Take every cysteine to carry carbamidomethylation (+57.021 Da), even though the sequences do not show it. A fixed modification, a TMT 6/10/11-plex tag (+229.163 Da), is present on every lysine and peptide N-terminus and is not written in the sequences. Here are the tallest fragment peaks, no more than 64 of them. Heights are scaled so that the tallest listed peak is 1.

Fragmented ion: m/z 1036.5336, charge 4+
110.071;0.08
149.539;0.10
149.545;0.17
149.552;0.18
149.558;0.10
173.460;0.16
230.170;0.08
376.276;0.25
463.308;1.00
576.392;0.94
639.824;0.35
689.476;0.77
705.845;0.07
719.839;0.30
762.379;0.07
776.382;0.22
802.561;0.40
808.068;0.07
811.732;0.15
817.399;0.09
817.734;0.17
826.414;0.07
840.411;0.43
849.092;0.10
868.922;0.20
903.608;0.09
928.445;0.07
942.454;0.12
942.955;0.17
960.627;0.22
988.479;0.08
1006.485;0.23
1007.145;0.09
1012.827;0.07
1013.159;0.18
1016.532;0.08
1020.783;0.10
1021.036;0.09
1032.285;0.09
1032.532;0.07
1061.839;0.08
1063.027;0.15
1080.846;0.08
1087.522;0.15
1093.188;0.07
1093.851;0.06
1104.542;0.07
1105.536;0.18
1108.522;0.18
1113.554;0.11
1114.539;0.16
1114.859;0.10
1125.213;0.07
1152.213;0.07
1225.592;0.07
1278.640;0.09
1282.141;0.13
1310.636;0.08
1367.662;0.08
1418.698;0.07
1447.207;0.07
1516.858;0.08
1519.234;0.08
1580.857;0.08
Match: KEAESCDCLQGFQLTHSLGGGTGSGM(ox)GTLLISK - 0.75; else KEAESCDCLQGFQLTHSLGGGTGSGM(ox)GTLLLSK - 0.25
Leucine and isoleucine cannot be told apart here.
Marked peaks for the first candidate:
110.071,imm H
230.170,whole tag
376.276,y1
463.308,y2
576.392,y3
639.824,b7++
689.476,y4
719.839,b8++
776.382,b9++
802.561,y5
817.399,b17+++
817.734,b17+++ isotope
840.411,b10++
868.922,b11++
903.608,y6
942.454,b12++
942.955,b12++ isotope
960.627,y7
1006.485,b13++
1012.827,b25+++
1013.159,b25+++ isotope
1032.285,prec-NH3++++
1032.532,prec-NH3++++ isotope
1061.839,b26+++
1063.027,b14++
1080.846,b27+++
1104.542,b15-H2O++
1113.554,b15++
1152.213,b29+++
1225.592,b17++
1278.640,b7
1282.141,b18++
1367.662,b21++
1516.858,y15-CH4SO
1580.857,y15

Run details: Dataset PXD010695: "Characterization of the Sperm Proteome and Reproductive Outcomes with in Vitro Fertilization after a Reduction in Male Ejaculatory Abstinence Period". The sample derives from Homo sapiens. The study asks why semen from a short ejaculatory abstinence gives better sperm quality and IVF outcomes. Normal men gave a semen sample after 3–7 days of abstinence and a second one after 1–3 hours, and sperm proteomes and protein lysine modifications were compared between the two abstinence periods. Sample details: material: sperm from semen; clinical group: normal. The protease used was trypsin. Instrument used: Orbitrap Fusion. Fragmentation used: HCD.